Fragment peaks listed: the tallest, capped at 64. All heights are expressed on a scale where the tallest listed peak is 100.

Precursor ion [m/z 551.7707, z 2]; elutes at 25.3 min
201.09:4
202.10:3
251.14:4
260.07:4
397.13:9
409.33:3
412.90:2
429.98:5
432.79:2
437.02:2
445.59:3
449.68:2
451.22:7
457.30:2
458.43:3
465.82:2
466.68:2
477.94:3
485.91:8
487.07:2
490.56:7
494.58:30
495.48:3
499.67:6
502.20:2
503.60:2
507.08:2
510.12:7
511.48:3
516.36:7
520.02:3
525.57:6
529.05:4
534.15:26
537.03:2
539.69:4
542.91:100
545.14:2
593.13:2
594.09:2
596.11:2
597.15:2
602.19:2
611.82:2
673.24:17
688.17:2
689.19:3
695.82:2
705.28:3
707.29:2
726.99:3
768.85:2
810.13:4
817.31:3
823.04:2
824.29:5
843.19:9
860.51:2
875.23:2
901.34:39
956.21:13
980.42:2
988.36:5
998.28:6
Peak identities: {"y(2) +LK": 260.07, "y(3) +H": 397.13, "y(4) +L": 510.12, "y(5) +Y": 673.24, "y(6) +C(nem)": 901.34, "y(7) +S": 988.36, "y(7) 2+": 494.58, "b(3) +NSC(nem)": 429.98, "b(4) +Y": 593.13, "b(6) +LH": 843.19, "b(7) +L": 956.21, "b(3)-NH3": 412.90, "b(5)-H2O": 688.17, "b(5)-NH3": 689.19, "precursor-H2O 2+": 542.91}
ID: NSC(nem)YLHLK
Probability: 0.99
Runners-up: n/a
Calculated monoisotopic mass: 1101.5277 Da
Intensity explained: 58%
Cleavages seen: 7 of 7
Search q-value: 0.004

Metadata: Digestion was done with trypsin. Measured on Orbitrap Fusion Lumos (CID). The fragment scans are low resolution (about ±0.5 m/z).